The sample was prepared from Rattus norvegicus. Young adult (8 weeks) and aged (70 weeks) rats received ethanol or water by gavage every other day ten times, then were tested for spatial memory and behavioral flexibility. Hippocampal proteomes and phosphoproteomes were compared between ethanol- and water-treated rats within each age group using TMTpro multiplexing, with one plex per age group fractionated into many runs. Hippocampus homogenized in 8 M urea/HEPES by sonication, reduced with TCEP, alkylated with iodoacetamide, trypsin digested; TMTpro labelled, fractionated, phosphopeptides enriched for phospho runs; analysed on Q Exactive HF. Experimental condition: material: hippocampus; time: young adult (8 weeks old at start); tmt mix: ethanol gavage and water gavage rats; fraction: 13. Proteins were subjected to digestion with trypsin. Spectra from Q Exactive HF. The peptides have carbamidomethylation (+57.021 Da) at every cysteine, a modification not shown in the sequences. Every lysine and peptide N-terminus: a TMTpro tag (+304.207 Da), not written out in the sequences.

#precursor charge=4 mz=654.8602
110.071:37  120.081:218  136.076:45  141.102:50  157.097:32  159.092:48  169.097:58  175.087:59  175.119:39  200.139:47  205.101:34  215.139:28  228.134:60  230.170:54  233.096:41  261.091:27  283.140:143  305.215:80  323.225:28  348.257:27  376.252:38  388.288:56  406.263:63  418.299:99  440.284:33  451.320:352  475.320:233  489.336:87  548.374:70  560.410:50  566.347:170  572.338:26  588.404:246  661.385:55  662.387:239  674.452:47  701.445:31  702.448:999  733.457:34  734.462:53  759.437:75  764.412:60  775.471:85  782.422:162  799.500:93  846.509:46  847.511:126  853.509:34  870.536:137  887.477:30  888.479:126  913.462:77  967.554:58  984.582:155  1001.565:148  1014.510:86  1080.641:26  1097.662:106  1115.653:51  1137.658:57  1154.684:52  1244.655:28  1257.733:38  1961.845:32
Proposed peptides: {"LGINPANIGFSTLTMESDK": 0.99}
Calculated monoisotopic mass: 2615.4126 Da | Bonds covered: 14 of 18 | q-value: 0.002 | Taxon: Rattus norvegicus
Peak annotations:
ion	m/z
imm. F	120.081
internal PA-CO	141.102
internal PA	169.097
internal IN-CO	200.139
internal TM-CO	205.101
internal TL	215.139
internal IN	228.134
internal TM	233.096
internal ME	261.091
internal NPA	283.140
tag ion	305.215
b(1)	418.299
y(1)	451.320
b(2)	475.320
a(3)	560.410
y(2)	566.347
b(3)	588.404
a(4)	674.452
b(4)	702.448
y(4)-H2O	764.412
y(4)	782.422
b(5)	799.500
b(6)-NH3	853.509
b(6)	870.536
y(5)	913.462
b(7)-NH3	967.554
b(7)	984.582
y(6)	1014.510
b(8)-NH3	1080.641
b(8)	1097.662
b(9)-NH3	1137.658
b(9)	1154.684